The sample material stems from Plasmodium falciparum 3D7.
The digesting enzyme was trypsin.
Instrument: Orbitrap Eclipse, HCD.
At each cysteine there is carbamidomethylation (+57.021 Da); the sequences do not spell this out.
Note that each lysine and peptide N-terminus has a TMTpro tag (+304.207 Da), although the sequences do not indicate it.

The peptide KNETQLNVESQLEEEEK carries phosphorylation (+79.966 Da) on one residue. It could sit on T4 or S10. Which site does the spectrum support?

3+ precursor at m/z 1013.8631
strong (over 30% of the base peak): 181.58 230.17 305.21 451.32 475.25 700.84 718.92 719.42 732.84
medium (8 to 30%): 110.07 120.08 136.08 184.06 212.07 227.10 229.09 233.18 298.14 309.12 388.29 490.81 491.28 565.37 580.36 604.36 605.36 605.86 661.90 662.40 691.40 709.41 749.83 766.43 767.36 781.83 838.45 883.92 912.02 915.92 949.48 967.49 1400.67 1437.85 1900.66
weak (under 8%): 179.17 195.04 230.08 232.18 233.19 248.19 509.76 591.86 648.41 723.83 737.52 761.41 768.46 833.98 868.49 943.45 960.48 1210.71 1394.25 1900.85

b5++ at 605.36, b6++ at 661.90 and b7++ at 718.92 will fit S10 but will not fit T4. So it is S10: KNETQLNVES[+79.9663]QLEEEEK.

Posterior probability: 99%
Assigned peaks: 305.21 [cleaved tag], 451.32 [y1+], 475.25 [y5-H2O++], 490.81 [b3++], 580.36 [y2+], 605.36 [b5++], 605.86 [b5++ isotope], 661.90 [b6++], 662.40 [b6++ isotope], 691.40 [y3-H2O+], 709.41 [y3+], 718.92 [b7++], 719.42 [b7++ isotope], 737.52 [b1+], 768.46 [b8++], 838.45 [y4+], 949.48 [y5-H2O+], 967.49 [y5+]